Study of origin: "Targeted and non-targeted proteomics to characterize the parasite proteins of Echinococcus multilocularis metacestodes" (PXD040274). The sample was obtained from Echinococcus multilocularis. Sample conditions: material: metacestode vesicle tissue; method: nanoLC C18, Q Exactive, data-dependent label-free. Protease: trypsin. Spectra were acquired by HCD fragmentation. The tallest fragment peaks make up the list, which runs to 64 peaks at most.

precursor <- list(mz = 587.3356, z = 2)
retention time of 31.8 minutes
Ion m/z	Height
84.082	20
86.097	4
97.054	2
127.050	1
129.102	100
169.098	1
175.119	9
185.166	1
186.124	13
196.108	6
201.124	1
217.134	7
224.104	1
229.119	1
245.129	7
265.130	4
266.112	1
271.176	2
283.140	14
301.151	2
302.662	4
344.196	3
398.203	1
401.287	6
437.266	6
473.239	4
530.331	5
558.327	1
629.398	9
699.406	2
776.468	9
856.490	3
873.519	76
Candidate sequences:
#1 DGKPFVELLR (confident, 99%)
Calculated monoisotopic mass: 1172.6554 Da
Precursor mass error: +1.1 ppm
Order not shown by the fragments: D1-K3
Fragment matches:
* 873.52 = y7+
* 84.08 = Imm-K-NH3
* 283.14 = b3-H2O+
* 186.12 = int. GK
* 776.47 = y6+
* 175.12 = y1+
* 629.40 = y5+
* 217.13 = int. PF-CO
* 245.13 = int. PF
* 437.27 = y7++
* 401.29 = y3+
* 530.33 = y4+
* 86.10 = Imm-L/I
* 473.24 = int. PFVE
* 344.20 = int. PFV
* 856.49 = y7-NH3+
* 301.15 = b3+
* 271.18 = y2-NH3+
* 699.41 = int. PFVELL
* 398.20 = b4+
* 229.12 = int. VE
* 201.12 = int. VE-CO